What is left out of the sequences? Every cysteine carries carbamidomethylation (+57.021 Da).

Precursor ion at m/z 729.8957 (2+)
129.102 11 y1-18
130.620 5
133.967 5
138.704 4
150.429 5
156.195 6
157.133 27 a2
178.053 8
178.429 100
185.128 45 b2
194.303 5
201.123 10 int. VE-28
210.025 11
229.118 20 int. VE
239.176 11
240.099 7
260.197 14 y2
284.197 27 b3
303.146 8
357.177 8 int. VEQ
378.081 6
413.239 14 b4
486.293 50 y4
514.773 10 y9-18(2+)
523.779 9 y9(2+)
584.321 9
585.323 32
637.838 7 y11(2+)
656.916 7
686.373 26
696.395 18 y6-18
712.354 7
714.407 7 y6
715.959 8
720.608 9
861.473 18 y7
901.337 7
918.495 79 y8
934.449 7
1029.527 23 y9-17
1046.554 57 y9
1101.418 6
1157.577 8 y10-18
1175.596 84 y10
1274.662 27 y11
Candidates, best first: {"ALVEQGFT(+27.99)VPEIK": "90%"}
PTMs: formylation on T8
Formula: C67H107N15O21
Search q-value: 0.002
Protein match: Apolipoprotein B-100 (APOB, P04114)
Organism: Homo sapiens
Neutral mass: 1457.777 Da

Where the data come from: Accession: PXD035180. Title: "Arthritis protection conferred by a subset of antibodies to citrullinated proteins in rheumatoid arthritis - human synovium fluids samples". Sample source (organism): Homo sapiens. Sample conditions: material: synovial fluid, immunoprecipitated; clinical group: rheumatoid arthritis. The protease used was trypsin. Recorded with HCD fragmentation (instrument: Orbitrap Fusion Lumos).